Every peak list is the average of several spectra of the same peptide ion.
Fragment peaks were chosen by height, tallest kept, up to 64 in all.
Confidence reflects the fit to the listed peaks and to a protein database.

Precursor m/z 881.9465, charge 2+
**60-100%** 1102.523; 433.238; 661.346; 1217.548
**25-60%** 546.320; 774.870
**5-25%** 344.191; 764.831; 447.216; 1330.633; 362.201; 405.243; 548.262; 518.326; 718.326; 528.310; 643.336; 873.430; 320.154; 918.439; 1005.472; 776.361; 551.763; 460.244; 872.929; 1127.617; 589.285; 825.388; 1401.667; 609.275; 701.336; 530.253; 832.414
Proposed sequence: ITFAIDPSSLEEGLDR
How sure: 99%
Monoisotopic mass: 1761.8785 Da
Matched intensity: 90%
Order taken from the database: S9-L10, G13-R16
Peak annotations:
ion	m/z
y4	460.244
y5	589.285
y6	718.326
y8	918.439
y9	1005.472
y10	1102.523
y10^2	551.763
y11	1217.548
y11^2	609.275
y12	1330.633
y13	1401.667
y13^2	701.336
y14^2	774.870
y15^2	825.388
b3	362.201
b4	433.238
b5	546.320
b6	661.346
b3-18	344.191
b5-18	528.310
b6-18	643.336
a4	405.243
a5	518.326
precursor-18^2	872.929
int TFA	320.154
int FAID	447.216
precursor-18^2 isotope	873.430

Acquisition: Taxon: Zea mays. Fragmentation technique: CID.